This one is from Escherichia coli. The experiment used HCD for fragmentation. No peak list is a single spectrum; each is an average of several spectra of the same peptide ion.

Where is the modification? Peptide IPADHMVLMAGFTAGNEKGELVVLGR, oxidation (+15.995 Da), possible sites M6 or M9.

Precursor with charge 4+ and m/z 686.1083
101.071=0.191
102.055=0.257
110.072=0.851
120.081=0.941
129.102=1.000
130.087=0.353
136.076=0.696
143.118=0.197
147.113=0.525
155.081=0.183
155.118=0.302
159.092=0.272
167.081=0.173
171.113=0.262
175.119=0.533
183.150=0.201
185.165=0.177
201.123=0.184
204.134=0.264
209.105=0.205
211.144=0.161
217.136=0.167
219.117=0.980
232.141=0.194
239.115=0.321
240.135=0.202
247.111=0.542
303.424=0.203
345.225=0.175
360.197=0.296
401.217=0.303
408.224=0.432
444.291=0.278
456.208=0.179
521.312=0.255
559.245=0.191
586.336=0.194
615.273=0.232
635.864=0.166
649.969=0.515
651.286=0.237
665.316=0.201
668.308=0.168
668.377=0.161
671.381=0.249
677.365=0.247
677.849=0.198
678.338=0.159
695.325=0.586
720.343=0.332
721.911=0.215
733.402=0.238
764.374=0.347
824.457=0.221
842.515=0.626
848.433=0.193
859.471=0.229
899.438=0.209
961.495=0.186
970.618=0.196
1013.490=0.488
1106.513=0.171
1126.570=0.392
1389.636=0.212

The observation of b6 at 665.316 and b7 at 764.374 is consistent with M9 and inconsistent with M6. The residue carrying it is M9: IPADHMVLM[Oxidation]AGFTAGNEKGELVVLGR.

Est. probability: 0.98
Assignments:
175.119	y1
232.141	y2
345.225	y3
444.291	y4
842.515	y8
970.618	y9
635.864	y12^2+
671.381	y13^2+
721.911	y14^2+
859.471	y17^2+
211.144	b2
665.316	b6
764.374	b7
183.150	a2
360.197	VLM[Oxidation] internal
651.286	PADHMV internal
102.055	E immonium
110.072	H immonium
120.081	F immonium